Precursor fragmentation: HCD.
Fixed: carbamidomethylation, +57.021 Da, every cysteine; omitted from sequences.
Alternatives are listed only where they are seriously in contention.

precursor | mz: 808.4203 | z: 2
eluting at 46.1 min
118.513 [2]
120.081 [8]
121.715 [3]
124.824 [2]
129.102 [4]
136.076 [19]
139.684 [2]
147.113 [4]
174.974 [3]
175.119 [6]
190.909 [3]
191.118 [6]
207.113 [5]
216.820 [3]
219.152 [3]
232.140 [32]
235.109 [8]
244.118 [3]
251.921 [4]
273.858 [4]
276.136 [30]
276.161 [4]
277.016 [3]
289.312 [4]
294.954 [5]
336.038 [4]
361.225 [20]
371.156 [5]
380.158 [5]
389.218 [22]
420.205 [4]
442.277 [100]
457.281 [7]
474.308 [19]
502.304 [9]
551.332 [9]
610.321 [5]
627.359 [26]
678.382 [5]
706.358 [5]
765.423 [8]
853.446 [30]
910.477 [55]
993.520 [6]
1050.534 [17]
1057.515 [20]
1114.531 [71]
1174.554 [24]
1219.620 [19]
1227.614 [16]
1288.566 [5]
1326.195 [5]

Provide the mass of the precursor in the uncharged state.
1614.826 Da; that is (m/z − 1.00728) times 2.

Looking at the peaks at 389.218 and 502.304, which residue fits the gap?
Between the peaks lies a gap of 113.086, matching leucine or isoleucine (L/I), for which the residue mass is 113.084.

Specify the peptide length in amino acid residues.
16 residues long.

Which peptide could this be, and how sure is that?
AFGLLGM[Oxidation]GPEGQPLGR 99%

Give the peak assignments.
175.12  y1
232.14  y2
442.28  y4
627.36  y6
853.45  y8
910.48  y9
1057.52  y10
1114.53  y11
1227.61  y12
276.14  b3
389.22  b4
502.30  b5
706.36  b7
1174.55  b12
1050.53  y11-CH4SO
191.12  a2
361.23  a4
474.31  a5
120.08  imm F

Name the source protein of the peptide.
Major vault protein (MVP, Q14764), residues 845 to 860.

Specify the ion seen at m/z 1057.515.
m/z 1057.515 is due to y10, that is, the last 10 residues (MGPEGQPLGR), charge 1+.

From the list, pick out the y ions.
y1, y2, y4, y6, y8, y9, y10, y11 and y12.